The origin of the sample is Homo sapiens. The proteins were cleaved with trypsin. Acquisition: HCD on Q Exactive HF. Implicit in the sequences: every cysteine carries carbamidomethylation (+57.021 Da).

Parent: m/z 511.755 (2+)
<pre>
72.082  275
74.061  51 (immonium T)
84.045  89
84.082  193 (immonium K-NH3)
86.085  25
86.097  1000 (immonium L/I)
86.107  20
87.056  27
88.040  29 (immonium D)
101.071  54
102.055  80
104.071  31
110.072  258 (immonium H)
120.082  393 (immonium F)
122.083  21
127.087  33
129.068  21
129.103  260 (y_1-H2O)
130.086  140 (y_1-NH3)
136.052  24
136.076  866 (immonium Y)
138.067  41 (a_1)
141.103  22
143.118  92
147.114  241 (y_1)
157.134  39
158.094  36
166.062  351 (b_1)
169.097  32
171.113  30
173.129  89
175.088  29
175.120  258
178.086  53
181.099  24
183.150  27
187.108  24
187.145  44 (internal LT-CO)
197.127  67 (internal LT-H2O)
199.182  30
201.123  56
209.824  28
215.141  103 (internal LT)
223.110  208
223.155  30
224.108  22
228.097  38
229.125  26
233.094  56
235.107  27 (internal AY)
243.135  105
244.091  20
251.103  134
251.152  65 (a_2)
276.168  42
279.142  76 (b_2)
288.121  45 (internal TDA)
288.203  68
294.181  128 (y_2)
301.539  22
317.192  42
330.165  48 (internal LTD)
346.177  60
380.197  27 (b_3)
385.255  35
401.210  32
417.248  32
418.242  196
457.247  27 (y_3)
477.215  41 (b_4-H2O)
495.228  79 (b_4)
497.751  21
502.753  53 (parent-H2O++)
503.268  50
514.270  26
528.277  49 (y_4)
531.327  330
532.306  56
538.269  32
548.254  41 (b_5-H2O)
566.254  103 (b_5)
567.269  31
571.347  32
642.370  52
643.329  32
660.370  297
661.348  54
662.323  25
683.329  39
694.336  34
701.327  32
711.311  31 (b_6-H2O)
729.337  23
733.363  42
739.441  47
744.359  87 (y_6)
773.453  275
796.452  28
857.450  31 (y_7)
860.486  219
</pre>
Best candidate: (+27.99)-HLTDAYFK (fairly confident, 90%)
PTMs: formylation on the N-terminus
Elemental formula: C48H67N11O14
Theoretical neutral mass: 1021.4869 Da
Bond coverage: 7 of 7
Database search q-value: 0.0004
Protein match: Large ribosomal subunit protein eL6 (RPL6, Q02878)
Residues: 211-218
Residues whose order the peaks leave open: none